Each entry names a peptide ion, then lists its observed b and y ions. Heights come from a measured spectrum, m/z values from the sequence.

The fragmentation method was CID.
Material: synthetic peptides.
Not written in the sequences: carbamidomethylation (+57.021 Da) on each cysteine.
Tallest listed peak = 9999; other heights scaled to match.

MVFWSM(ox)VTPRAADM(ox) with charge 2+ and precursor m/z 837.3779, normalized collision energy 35
281.080, 417 y2
352.117, 84 y3
378.185, 425 b3
389.182, 244 y7 2+
423.154, 198 y4
438.716, 39 y8 2+
512.234, 232 y9 2+
564.264, 666 b4
579.255, 386 y5
626.304, 251 b10 2+
648.789, 1081 y11 2+
651.296, 428 b5
676.308, 9999 y6
697.341, 341 b12 2+
722.323, 3891 y12 2+
754.855, 1126 b13 2+
771.858, 680 y13 2+
777.356, 5766 y7
798.331, 1183 b6
876.424, 1503 y8
897.400, 3081 b7
998.447, 4968 b8
1023.460, 1190 y9
1095.500, 334 b9
1110.492, 2859 y10
1251.601, 317 b10
1296.571, 956 y11
1322.638, 433 b11
1393.676, 828 b12
1443.640, 167 y12
1508.703, 574 b13

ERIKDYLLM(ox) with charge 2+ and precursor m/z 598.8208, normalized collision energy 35
166.053, 1 y1
264.169, 1 b4 2+
279.137, 6088 y2
286.151, 1001 b2
321.682, 31 b5 2+
392.221, 1930 y3
399.235, 606 b3
403.214, 715 b6 2+
456.249, 32 y7 2+
459.756, 1521 b7 2+
516.298, 6723 b8 2+
527.330, 3100 b4
534.299, 7685 y8 2+
555.285, 5195 y4
642.357, 9999 b5
670.312, 328 y5
798.407, 390 y6
805.420, 2732 b6
911.491, 795 y7
918.504, 8725 b7
1031.588, 9213 b8
1067.592, 2 y8

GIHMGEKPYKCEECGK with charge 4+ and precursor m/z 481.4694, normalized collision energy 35
147.113, 90 y1
171.113, 214 b2
204.134, 77 y2
220.110, 17 b4 2+
247.107, 34 y4 2+
284.146, 64 b8 3+
304.130, 76 y7 3+
308.172, 635 b3
313.142, 59 b6 2+
338.501, 57 b9 3+
358.485, 64 y8 3+
364.165, 318 y3
377.189, 443 b7 2+
381.199, 97 b10 3+
390.835, 2203 y9 3+
391.644, 1548 y6 2+
433.534, 450 y10 3+
434.542, 557 b11 3+
439.212, 7885 b4
455.691, 887 y7 2+
476.548, 294 y11 3+
477.557, 57 b12 3+
493.208, 219 y4
495.555, 657 y12 3+
496.234, 337 b5
507.247, 240 b9 2+
520.571, 237 b13 3+
537.223, 467 y8 2+
571.295, 274 b10 2+
573.914, 355 b14 3+
584.922, 9999 y14 3+
585.750, 9398 y9 2+
592.922, 496 b15 3+
622.250, 611 y5
622.616, 611 y15 3+
625.276, 1230 b6
649.797, 261 y10 2+
651.310, 115 b11 2+
714.318, 78 y11 2+
742.829, 762 y12 2+
753.371, 335 b7
780.353, 80 b13 2+
782.281, 251 y6
808.349, 374 y13 2+
850.424, 19 b8
910.376, 132 y7
933.421, 3 y15 2+
1013.487, 18 b9
1073.439, 22 y8
1170.492, 10 y9

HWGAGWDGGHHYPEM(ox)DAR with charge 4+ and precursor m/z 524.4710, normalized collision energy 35
175.119, 242 y1
181.095, 24 y3 2+
191.087, 15 b3 2+
246.156, 2047 y2
254.613, 61 y4 2+
255.116, 48 b5 2+
324.146, 657 b2
345.484, 72 y8 3+
348.156, 531 b6 2+
354.483, 87 b10 3+
361.183, 509 y3
367.661, 1474 y6 2+
381.167, 91 b3
391.170, 150 y9 3+
400.169, 170 b11 3+
410.177, 214 y10 3+
429.184, 1673 y11 3+
449.192, 803 y7 2+
452.204, 890 b4
454.523, 412 b12 3+
467.526, 1814 y12 3+
486.874, 532 b13 3+
508.218, 9999 y4
509.226, 2268 b5
517.722, 4741 y8 2+
529.553, 23 y13 3+
529.889, 178 b14 3+
531.220, 141 b10 2+
548.560, 455 y14 3+
572.239, 152 y15 3+
586.251, 1003 y9 2+
591.246, 1147 y16 3+
599.750, 770 b11 2+
614.762, 1151 y10 2+
617.243, 6640 b16 3+
637.261, 619 y5
640.922, 339 b17 3+
643.273, 2824 y11 2+
653.273, 1460 y17 3+
681.282, 2016 b12 2+
695.305, 435 b6
700.786, 3462 y12 2+
729.808, 194 b13 2+
734.314, 487 y6
794.329, 126 b14 2+
810.332, 607 b7
822.336, 248 y14 2+
857.855, 143 y15 2+
867.353, 97 b8
886.366, 59 y16 2+
897.377, 185 y7
924.375, 19 b9
979.405, 9 y17 2+
1034.436, 27 y8

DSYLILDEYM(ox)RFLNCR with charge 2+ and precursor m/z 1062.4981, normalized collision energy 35
335.150, 167 y2
366.130, 276 b3
449.193, 356 y3
479.214, 574 b4
562.277, 391 y4
588.276, 595 y8 2+
592.298, 566 b5
652.797, 3779 y9 2+
705.382, 334 b6
708.329, 211 b11 2+
709.345, 829 y5
710.311, 716 y10 2+
766.853, 94 y11 2+
820.409, 385 b7
823.395, 109 y12 2+
838.405, 176 b13 2+
865.446, 391 y6
879.937, 371 y13 2+
895.427, 155 b14 2+
949.451, 780 b8
961.469, 420 y14 2+
975.442, 478 b15 2+
1004.985, 9999 y15 2+
1012.482, 553 y7
1112.515, 222 b9
1175.545, 259 y8
1259.550, 123 b10
1304.587, 385 y9
1415.651, 367 b11
1419.614, 55 y10
1562.720, 182 b12
1645.782, 51 y12
1675.804, 279 b13
1789.847, 295 b14
1921.930, 41 y14
1949.877, 117 b15

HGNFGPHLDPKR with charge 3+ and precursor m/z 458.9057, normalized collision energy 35
152.111, 46 y2 2+
155.069, 130 b3 2+
175.119, 1310 y1
195.088, 566 b2
200.637, 170 y3 2+
257.114, 203 b5 2+
258.150, 294 y4 2+
303.214, 143 y2
305.640, 36 b6 2+
309.131, 285 b3
314.692, 130 y5 2+
374.170, 3857 b7 2+
383.222, 551 y6 2+
400.267, 7060 y3
430.712, 776 b8 2+
431.748, 944 y7 2+
456.199, 15 b4
460.259, 17 y8 2+
488.225, 9999 b9 2+
513.220, 762 b5
515.294, 1682 y4
533.793, 479 y9 2+
536.752, 156 b10 2+
590.815, 1123 y10 2+
600.799, 1698 b11 2+
610.273, 989 b6
619.325, 4265 y11 2+
628.378, 2275 y5
747.332, 269 b7
765.437, 318 y6
860.416, 159 b8
862.489, 65 y7
919.511, 16 y8
975.443, 493 b9

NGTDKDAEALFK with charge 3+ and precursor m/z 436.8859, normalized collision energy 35
147.113, 957 y1
172.072, 1531 b2
204.136, 464 y3 2+
239.655, 2119 y4 2+
273.119, 521 b3
294.181, 3010 y2
304.176, 911 y5 2+
316.138, 746 b6 2+
339.695, 810 y6 2+
351.656, 1598 b7 2+
388.146, 665 b4
397.208, 763 y7 2+
407.265, 9496 y3
416.178, 3078 b8 2+
451.696, 863 b9 2+
461.256, 541 y8 2+
478.302, 9843 y4
508.238, 545 b10 2+
516.241, 603 b5
518.769, 6420 y9 2+
569.293, 6030 y10 2+
581.772, 605 b11 2+
597.804, 9999 y11 2+
607.345, 3352 y5
631.268, 3371 b6
678.382, 543 y6
702.305, 640 b7
793.409, 263 y7
831.348, 317 b8
902.385, 120 b9
921.504, 17 y8
1015.469, 44 b10

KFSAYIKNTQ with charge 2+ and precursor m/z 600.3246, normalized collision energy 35
248.124, 1413 y2
276.171, 2207 b2
299.155, 401 b5 2+
302.177, 60 y5 2+
362.167, 773 y3
363.203, 795 b3
419.227, 551 y7 2+
419.745, 551 b7 2+
434.240, 1610 b4
462.743, 472 y8 2+
476.766, 731 b8 2+
490.262, 6210 y4
527.290, 4919 b9 2+
536.277, 3288 y9 2+
603.346, 536 y5
710.387, 7338 b6
766.409, 4343 y6
837.446, 3039 y7
838.482, 5141 b7
924.479, 9999 y8
952.525, 1233 b8
1053.573, 5620 b9
1071.547, 8485 y9

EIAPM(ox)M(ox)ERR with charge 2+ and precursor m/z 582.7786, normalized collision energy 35
175.119, 1554 y1
243.134, 212 b2
304.153, 2365 y4 2+
314.171, 359 b3
331.220, 6547 y2
377.670, 168 y5 2+
426.197, 964 y6 2+
460.263, 132 y3
461.715, 1123 y7 2+
558.259, 465 b5
607.298, 53 y4
705.295, 40 b6
834.337, 3232 b7
851.386, 278 y6
922.423, 9999 y7
990.438, 621 b8

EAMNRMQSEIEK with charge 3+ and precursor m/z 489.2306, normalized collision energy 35
147.113, 249 y1
195.123, 8 y3 2+
201.087, 138 b2
259.645, 70 y4 2+
276.155, 302 y2
303.161, 743 y5 2+
332.127, 157 b3
367.160, 2129 b6 2+
367.190, 2129 y6 2+
389.239, 910 y3
431.189, 73 b7 2+
432.710, 1293 y7 2+
446.170, 144 b4
474.705, 119 b8 2+
510.761, 4073 y8 2+
518.282, 753 y4
539.226, 25 b9 2+
567.782, 9999 y9 2+
595.768, 81 b10 2+
602.271, 34 b5
605.314, 7963 y5
633.302, 2231 y10 2+
660.290, 76 b11 2+
668.821, 83 y11 2+
733.312, 4020 b6
733.373, 4020 y6
861.371, 5 b7
864.413, 1369 y7